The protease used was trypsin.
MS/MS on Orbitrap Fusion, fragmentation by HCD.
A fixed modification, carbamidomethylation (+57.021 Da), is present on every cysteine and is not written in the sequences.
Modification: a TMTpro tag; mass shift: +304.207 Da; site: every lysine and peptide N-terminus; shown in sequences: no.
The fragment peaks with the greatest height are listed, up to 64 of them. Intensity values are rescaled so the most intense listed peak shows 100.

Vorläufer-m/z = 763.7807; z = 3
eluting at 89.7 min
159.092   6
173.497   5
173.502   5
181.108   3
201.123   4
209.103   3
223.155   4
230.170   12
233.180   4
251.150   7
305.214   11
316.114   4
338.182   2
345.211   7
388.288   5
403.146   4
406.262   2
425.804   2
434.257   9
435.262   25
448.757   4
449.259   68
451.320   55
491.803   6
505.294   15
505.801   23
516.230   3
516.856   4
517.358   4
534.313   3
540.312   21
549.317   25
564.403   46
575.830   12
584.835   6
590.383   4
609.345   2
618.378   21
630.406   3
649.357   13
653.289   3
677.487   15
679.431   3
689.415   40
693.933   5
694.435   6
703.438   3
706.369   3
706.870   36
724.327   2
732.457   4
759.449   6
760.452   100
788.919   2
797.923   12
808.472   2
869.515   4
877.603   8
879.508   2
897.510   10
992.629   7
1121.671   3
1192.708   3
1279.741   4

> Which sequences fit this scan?
- EALAAHLSAEDISILK | high

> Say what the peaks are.
| m/z | ion |
|---|---|
| 760.45 | b_5+ |
| 449.26 | b_6++ |
| 451.32 | y_1+ |
| 564.40 | y_2+ |
| 689.42 | b_4+ |
| 706.87 | b_11++ |
| 549.32 | b_8++ |
| 505.80 | b_7++ |
| 540.31 | b_8-H2O++ |
| 618.38 | b_3+ |
| 677.49 | y_3+ |
| 505.29 | b_2+ |
| 649.36 | b_10++ |
| 575.83 | b_9-H2O++ |
| 797.92 | b_13-H2O++ |
| 305.21 | intact tag |
| 897.51 | b_6+ |
| 434.26 | b_1+ |
| 877.60 | y_5+ |
| 251.15 | internal-HL |
| 992.63 | y_6+ |
| 584.84 | b_9++ |
| 201.12 | internal-LS |
| 223.16 | internal-HL-CO |
| 1279.74 | y_9+ |
| 590.38 | a_3+ |
| 869.52 | a_6+ |
| 316.11 | internal-AED |
| 403.15 | internal-SAED |
| 732.46 | a_5+ |
| 1121.67 | y_7+ |
| 209.10 | internal-AH |
| 181.11 | internal-AH-CO |
| 1192.71 | y_8+ |
| 879.51 | b_6-H2O+ |
| 406.26 | a_1+ |
| 338.18 | internal-HLS |

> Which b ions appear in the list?
b1, b2, b3, b4, b5, b6, b7, b8, b9, b10 and b11.

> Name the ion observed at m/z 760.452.
Identity of m/z 760.452: b_5+ - the first 5 residues (EALAA), charge 1+.